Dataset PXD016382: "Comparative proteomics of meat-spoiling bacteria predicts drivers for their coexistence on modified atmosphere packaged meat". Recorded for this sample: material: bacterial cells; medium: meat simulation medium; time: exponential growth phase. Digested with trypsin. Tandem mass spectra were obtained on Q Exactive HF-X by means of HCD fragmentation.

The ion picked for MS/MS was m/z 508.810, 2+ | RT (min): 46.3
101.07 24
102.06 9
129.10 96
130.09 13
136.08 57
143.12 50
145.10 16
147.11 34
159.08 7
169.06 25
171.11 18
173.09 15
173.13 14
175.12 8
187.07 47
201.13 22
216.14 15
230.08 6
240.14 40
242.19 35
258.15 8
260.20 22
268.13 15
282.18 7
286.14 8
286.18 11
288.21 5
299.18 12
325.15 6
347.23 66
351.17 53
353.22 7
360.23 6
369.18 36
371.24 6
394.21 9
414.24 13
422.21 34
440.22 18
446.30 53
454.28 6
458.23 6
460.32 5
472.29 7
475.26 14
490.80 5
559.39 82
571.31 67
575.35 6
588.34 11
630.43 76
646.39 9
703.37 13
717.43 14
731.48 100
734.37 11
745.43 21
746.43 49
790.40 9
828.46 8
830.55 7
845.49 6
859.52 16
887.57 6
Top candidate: EGVTAIVSIK [secure, 99%]
Modifications: none; Matched intensity: 57%
Peaks accounted for: 102.06 (a1), 129.10 (y1-H2O), 130.09 (y1-NH3), 145.10 (internal-TA-CO), 147.11 (y1), 159.08 (a2), 169.06 (b2-H2O), 173.09 (internal-TA), 173.13 (internal-VT-CO), 187.07 (b2), 201.13 (internal-VT), 242.19 (y2-H2O), 258.15 (a3), 260.20 (y2), 268.13 (b3-H2O), 286.14 (b3), 286.18 (internal-TAI), 347.23 (y3), 369.18 (b4-H2O), 440.22 (b5-H2O), 446.30 (y4), 458.23 (b5), 559.39 (y5), 630.43 (y6), 731.48 (y7), 830.55 (y8), 887.57 (y9)
Probable co-eluting peptide: RLWDYSDIDNVK (3+, m/z 508.59): 360.23 (y3), 475.26 (y4), 571.31 (b4), 588.34 (y5), 703.37 (y6), 734.37 (b5), 790.40 (y7)